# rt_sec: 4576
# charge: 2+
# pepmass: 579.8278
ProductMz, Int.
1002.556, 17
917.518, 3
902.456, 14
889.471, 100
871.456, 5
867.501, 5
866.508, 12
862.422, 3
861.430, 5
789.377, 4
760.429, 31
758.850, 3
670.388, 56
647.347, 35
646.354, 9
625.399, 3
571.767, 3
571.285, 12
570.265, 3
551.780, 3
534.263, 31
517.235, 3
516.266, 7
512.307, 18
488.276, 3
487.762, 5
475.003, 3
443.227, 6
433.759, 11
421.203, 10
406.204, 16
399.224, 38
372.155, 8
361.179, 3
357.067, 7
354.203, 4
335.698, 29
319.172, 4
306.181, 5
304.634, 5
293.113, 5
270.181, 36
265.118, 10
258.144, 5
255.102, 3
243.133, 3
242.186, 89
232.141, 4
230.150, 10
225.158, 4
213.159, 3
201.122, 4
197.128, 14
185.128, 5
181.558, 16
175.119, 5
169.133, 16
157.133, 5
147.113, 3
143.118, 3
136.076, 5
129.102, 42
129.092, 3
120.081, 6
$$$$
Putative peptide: (+57.02)-VLELIQSSGR
Reliability: 85%
Alternative assignments: nothing close
Modified residues: carbamidomethylation on the N-terminus
Theoretical neutral mass: 1157.6404 Da
Precursor error: +0.5 ppm
Bonds covered: 9 of 9
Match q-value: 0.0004
From protein: UMP-CMP kinase 2, mitochondrial (Cmpk2, Q3U5Q7)
Measured neutral mass: 1157.641 Da
Peaks accounted for: y1 (175.119), y2 (232.141), y3 (319.172), y4 (406.204), y5 (534.263), y6 (647.347), y7 (760.429), y8 (889.471), y9 (1002.556), b2 (270.181), b3 (399.224), b4 (512.307), y5-NH3 (517.235), y8-H2O (871.456), a1 (129.102), a2 (242.186), int(LE) (243.133)

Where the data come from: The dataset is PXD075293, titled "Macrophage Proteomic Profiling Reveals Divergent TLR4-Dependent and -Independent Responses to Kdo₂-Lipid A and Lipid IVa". The sample material stems from Mus musculus. Immortalized mouse bone-marrow-derived macrophages were stimulated with hexa-acylated Kdo2-lipid A or tetra-acylated lipid IVa extracellularly, by transfection, or by Pam3CSK4 priming followed by transfection (non-canonical inflammasome stimulation), and profiled by label-free proteomics. These runs are a pilot comparing acyloxyacyl hydrolase (AOAH) knockout and wild-type macrophages under double stimulation with Kdo2-lipid A. The sample: strain: immortalized bone-marrow-derived macrophages (iBMDM); material: cells; genotype: wild type; treatment: Pam3CSK4 priming then transfected Kdo2-lipid A (double stimulation); time: 6 h priming then 24 h transfection. The proteins underwent trypsin digestion. The measurements used LTQ Orbitrap Elite as the mass spectrometer and HCD for fragmentation.